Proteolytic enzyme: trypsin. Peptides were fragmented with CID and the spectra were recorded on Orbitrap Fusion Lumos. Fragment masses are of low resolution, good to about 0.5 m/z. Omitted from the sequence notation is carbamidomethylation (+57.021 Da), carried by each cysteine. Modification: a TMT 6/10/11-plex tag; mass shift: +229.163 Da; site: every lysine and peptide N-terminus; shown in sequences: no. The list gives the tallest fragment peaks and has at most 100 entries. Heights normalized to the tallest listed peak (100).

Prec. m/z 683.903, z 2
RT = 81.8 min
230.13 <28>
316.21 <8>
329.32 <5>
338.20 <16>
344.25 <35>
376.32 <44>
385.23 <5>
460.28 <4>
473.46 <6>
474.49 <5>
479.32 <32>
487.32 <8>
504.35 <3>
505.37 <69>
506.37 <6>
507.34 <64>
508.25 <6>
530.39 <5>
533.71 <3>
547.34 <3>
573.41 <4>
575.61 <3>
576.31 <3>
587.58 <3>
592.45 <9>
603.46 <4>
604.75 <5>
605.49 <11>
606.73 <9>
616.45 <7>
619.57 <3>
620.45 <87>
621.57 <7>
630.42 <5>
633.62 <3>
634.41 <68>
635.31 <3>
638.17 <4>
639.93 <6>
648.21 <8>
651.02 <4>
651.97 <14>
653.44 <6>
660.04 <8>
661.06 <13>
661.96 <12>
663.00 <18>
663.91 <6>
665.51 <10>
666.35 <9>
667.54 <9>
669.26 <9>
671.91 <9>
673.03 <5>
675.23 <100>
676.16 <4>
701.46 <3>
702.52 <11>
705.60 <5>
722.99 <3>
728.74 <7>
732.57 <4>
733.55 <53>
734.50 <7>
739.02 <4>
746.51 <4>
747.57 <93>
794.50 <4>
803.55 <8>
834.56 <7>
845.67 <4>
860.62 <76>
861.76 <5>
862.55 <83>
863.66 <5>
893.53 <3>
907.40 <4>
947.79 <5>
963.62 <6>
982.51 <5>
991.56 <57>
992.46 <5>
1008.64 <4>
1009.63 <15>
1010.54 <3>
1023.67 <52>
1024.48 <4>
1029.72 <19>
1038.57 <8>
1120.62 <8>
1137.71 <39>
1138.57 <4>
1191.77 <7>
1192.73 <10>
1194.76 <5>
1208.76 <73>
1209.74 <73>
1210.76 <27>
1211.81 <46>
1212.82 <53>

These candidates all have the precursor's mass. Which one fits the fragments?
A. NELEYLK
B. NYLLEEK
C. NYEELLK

B: NYLLEEK. The matched b and y ions number 6 for A, 12 for B and 6 for C.

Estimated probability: 99%
Marked peaks:
316.21 → a1
344.25 → b1
376.32 → y1
479.32 → a2
487.32 → y2-H2O
505.37 → y2
506.37 → y2 isotope
507.34 → b2
508.25 → b2 isotope
592.45 → a3
603.46 → b3-NH3
616.45 → y3-H2O
620.45 → b3
621.57 → b3 isotope
634.41 → y3
635.31 → y3 isotope
675.23 → precursor-H2O++
733.55 → b4
734.50 → b4 isotope
747.57 → y4
834.56 → a5
860.62 → y5
861.76 → y5 isotope
862.55 → b5
863.66 → b5 isotope
963.62 → a6
991.56 → b6
992.46 → b6 isotope
1023.67 → y6
1024.48 → y6 isotope